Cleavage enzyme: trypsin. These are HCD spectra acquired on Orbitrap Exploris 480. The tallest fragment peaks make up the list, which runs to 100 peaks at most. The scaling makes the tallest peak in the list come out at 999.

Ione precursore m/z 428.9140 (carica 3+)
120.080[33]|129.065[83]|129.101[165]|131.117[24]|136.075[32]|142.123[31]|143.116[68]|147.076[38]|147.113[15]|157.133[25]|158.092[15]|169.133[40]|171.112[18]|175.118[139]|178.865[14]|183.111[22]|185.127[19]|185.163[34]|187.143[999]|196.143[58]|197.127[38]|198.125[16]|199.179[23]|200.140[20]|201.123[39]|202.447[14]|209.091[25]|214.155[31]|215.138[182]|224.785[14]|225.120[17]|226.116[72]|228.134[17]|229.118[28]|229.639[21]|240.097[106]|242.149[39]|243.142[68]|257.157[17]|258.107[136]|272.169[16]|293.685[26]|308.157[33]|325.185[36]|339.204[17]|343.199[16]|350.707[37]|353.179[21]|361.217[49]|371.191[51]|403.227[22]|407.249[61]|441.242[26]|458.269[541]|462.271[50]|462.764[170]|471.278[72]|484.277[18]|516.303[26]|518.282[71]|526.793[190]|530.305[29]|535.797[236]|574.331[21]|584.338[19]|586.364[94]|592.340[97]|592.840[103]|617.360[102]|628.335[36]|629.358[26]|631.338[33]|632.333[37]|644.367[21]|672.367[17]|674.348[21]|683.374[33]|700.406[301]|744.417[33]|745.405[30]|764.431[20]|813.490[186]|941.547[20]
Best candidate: not identified
Measured neutral mass: 1283.720 Da